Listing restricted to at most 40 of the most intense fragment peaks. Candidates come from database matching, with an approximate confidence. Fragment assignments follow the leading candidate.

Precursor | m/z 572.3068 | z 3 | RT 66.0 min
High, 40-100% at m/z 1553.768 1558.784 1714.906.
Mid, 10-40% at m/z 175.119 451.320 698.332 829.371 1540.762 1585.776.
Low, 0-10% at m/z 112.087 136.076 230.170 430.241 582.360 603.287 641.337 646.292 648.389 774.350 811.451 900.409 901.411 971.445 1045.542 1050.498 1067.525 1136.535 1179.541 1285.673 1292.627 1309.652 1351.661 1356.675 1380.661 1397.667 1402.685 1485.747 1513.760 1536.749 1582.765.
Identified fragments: none made
Top hit: none found

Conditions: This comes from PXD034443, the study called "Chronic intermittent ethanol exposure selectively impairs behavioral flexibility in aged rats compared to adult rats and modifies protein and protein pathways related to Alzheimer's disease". Taxonomy: Rattus norvegicus. Experimental condition: material: hippocampus; time: young adult (8 weeks old at start); tmt mix: ethanol gavage and water gavage rats; fraction: 2. Proteolysis: trypsin. Note that the instrument was Q Exactive HF.